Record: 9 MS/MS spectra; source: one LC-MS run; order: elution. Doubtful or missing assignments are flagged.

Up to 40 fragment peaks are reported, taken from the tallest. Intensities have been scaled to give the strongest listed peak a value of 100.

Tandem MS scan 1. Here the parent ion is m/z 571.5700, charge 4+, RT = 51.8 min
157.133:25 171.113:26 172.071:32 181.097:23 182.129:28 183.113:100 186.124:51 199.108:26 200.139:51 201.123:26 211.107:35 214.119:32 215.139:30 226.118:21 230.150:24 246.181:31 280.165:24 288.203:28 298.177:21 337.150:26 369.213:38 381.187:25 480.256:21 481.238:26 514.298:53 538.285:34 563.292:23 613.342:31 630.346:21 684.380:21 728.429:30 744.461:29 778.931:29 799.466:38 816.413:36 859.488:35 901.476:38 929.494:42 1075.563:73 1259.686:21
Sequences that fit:
* QVGNVTKPTVAISQ[Deamidated]DGDKVVVK - 0.85
Mods: deamidation on Q14
Matched intensity: 39%
Fragment ions: 1075.56 is y10 | 200.14 is a2 | 369.21 is internal PTVA | 859.49 is y8 | 211.11 is b2-NH3 | 538.29 is y10++ | 246.18 is y2 | 778.93 is y15++ | 744.46 is y7 | 481.24 is b5-NH3 | 381.19 is b4-H2O | 280.17 is internal PTV-H2O | 480.26 is b5-H2O | 298.18 is internal PTV | 1259.69 is y12 | 630.35 is y12++

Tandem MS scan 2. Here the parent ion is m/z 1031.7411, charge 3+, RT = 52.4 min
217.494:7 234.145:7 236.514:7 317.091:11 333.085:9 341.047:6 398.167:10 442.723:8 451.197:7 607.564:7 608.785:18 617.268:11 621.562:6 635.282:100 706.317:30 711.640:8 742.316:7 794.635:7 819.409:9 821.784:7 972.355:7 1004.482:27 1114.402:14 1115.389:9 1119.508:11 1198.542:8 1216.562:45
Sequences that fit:
* SSC[Carbamidomethyl]GDGFC[Carbamidomethyl]SRPNMC[Carbamidomethyl]TC[Carbamidomethyl]PN[Deamidated]GQIAPSC[Carbamidomethyl]GSK - 0.90
Mods: carbamidomethylation on C3, carbamidomethylation on C8, carbamidomethylation on C14, carbamidomethylation on C16, deamidation on N18 and carbamidomethylation on C25
Matched intensity: 79%
Fragment ions: 635.28 is y6 | 1216.56 is y12 | 706.32 is y7 | 1004.48 is y10 | 608.79 is y12++ | 1114.40 is b10 | 1119.51 is y11 | 317.09 is b3-H2O | 617.27 is y6-H2O | 398.17 is internal PN[Deamidated]GQ | 819.41 is y8 | 333.09 is internal C[Carbamidomethyl]GD | 1198.54 is y12-H2O | 451.20 is y4 | 234.15 is y2

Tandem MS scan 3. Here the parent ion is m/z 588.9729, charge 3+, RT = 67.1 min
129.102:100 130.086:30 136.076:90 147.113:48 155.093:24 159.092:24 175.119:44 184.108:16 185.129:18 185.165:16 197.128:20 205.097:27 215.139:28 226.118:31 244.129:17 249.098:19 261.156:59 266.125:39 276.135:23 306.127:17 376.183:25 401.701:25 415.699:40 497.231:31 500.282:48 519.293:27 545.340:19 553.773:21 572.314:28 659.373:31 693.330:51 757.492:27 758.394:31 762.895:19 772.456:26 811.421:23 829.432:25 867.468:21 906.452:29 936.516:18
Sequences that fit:
* HQAQIDHYLALVN[Deamidated]NK - 0.95
Mods: deamidation on N13
Matched intensity: 51%
Fragment ions: 129.10 is y1-H2O | 136.08 is Y immonium | 261.16 is y2 | 693.33 is b6 | 147.11 is y1 | 415.70 is b7++ | 266.13 is b2 | 497.23 is b8++ | 659.37 is y6 | 130.09 is y1-NH3 | 772.46 is y7 | 376.18 is y3 | 553.77 is b9++ | 249.10 is b2-NH3 | 185.13 is internal LA | 244.13 is y2-NH3

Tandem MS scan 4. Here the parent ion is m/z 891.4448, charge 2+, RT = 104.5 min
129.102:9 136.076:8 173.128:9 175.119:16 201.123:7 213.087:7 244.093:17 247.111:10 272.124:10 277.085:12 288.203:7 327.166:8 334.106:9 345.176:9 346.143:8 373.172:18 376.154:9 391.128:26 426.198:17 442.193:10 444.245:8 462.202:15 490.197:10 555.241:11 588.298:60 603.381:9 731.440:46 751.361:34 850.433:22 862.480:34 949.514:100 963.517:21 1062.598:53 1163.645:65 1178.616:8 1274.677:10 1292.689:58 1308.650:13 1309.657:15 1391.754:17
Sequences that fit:
* VTDGVMDVIVYPSAADK as its M+2 isotope - 0.99
Mods: none
Matched intensity: 31%
Fragment ions: 588.30 is y6 | 751.36 is y7 | 850.43 is y8 | 963.52 is y9 | 373.17 is b4 | 1309.66 is y12 M+1 | 1308.65 is y12 | 442.19 is internal PSAAD | 272.12 is internal DGV | 173.13 is a2 | 345.18 is a4 | 129.10 is y1-H2O | 346.14 is internal VMD | 327.17 is internal PSAA | 136.08 is Y immonium | 201.12 is b2

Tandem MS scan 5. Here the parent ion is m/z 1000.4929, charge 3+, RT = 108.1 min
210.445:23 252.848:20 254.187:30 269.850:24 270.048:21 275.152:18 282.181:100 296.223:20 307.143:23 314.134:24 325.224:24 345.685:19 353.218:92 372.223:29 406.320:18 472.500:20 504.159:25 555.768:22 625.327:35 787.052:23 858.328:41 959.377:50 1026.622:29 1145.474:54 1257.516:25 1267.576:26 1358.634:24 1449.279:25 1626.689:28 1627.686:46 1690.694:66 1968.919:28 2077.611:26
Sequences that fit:
* IAPAIATGNTVVAKPSEMTSVTSWM[Oxidation]MC[Carbamidomethyl]K as its M+2 isotope - 0.50
* IAPAIATGNTVVAKPSEMTSVTSWMM[Oxidation]C[Carbamidomethyl]K as its M+2 isotope - 0.40
Localization is not certain.
Fragment ions for the leading candidate: 282.18 is b3 | 353.22 is b4 | 1690.69 is y14 | 1145.47 is y9 | 959.38 is y7 | 1627.69 is y14-CH4SO M+1 | 858.33 is y6 | 254.19 is a3 | 1626.69 is y14-CH4SO | 314.13 is internal PSE | 1358.63 is y25++ | 325.22 is a4 | 307.14 is y2

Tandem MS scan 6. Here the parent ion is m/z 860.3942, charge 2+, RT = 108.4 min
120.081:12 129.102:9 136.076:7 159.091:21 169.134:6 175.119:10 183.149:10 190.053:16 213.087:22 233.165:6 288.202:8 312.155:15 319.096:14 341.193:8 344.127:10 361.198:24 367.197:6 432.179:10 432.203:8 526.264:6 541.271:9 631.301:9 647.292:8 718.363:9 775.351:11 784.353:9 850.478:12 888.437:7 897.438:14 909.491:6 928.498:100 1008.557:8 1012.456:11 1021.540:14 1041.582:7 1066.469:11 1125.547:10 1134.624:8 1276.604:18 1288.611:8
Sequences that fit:
* NTDTYITDKGDGTYR - 0.75
Fragment ions: 1012.46 is y9 | 1125.55 is y10 | 175.12 is y1 | 432.18 is b4 | 1288.61 is y11 | 136.08 is Y immonium

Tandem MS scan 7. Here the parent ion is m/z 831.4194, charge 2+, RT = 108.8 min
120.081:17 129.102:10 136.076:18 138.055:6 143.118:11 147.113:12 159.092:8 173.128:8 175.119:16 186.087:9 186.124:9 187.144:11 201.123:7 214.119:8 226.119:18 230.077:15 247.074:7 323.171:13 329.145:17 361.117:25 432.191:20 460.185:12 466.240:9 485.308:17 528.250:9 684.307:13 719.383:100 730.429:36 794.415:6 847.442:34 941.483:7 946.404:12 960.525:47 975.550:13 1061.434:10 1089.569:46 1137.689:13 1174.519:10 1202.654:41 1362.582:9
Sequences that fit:
* MN[Deamidated]NVLELQPGVSGFR - 0.95
Mods: deamidation on N2
Matched intensity: 64%
Fragment ions: 719.38 is y7 | 960.53 is y9 | 1089.57 is y10 | 1202.65 is y11 | 847.44 is y8 | 361.12 is b3 | 432.19 is a4 | 226.12 is internal QP | 120.08 is F immonium | 329.15 is internal N[Deamidated]NV | 175.12 is y1 | 230.08 is internal N[Deamidated]N | 684.31 is b6-H2O | 460.19 is b4 | 186.12 is internal NV-CO | 466.24 is y4 | 214.12 is internal NV | 247.07 is b2

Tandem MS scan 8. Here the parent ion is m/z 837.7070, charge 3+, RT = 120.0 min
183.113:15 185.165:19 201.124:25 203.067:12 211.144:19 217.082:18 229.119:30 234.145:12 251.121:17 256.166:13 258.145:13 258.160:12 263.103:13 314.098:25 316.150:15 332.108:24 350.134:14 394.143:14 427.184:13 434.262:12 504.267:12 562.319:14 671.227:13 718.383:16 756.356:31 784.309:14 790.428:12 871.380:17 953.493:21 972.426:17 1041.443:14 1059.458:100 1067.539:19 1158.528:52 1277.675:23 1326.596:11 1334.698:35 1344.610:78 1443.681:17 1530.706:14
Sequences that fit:
* AALDSEMFDSVWVSTDHDDIEK as its M+1 isotope - 0.90
Mods: none
Matched intensity: 69%
Fragment ions: 1059.46 is y9 | 1344.61 is y11 | 1158.53 is y10 | 756.36 is y6 | 229.12 is internal LD | 201.12 is internal LD-CO | 314.10 is internal DSE-H2O | 332.11 is internal DSE | 217.08 is internal SE | 972.43 is y8 | 1443.68 is y12 | 871.38 is y7 | 316.15 is internal LDS | 1530.71 is y13 | 1041.44 is y9-H2O | 394.14 is internal MFD | 350.13 is internal FDS | 263.10 is internal FD | 427.18 is y7-H2O++ | 256.17 is b3 | 258.15 is y2-H2O | 504.27 is y4 | 203.07 is internal DS | 1326.60 is y11-H2O

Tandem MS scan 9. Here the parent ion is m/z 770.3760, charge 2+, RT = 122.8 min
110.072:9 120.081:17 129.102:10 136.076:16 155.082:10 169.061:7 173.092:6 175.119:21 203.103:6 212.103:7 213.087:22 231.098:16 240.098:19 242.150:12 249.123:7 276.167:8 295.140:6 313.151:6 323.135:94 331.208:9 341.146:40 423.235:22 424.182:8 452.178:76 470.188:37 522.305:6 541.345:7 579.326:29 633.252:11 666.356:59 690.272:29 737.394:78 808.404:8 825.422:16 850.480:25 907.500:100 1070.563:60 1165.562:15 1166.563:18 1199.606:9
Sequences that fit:
* AN[Ammonia-loss]ATEYGLASGVFTR - 0.70
Fragment ions: 907.50 is y9 | 323.14 is b4-H2O | 737.39 is y7 | 452.18 is b5-H2O | 1070.56 is y10 | 666.36 is y6 | 341.15 is b4 | 470.19 is b5 | 579.33 is y5 | 690.27 is b7 | 850.48 is y8 | 213.09 is internal TE-H2O | 423.24 is y3 | 175.12 is y1 | 240.10 is b3 | 120.08 is F immonium | 231.10 is internal TE | 136.08 is Y immonium | 242.15 is internal GLA | 633.25 is b6 | 155.08 is internal AT-H2O | 1199.61 is y11 | 276.17 is y2 | 249.12 is internal FT | 169.06 is b2 | 212.10 is a3 | 173.09 is internal AT | 522.31 is y4 | 313.15 is a4 | 203.10 is internal TE-CO

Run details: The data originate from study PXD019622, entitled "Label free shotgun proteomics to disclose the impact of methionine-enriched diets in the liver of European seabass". Organism(s): Dicentrarchus labrax. Experimental condition: material: liver; time: 85 days of feeding. Proteolysis was carried out with trypsin. Source instrument: Q Exactive.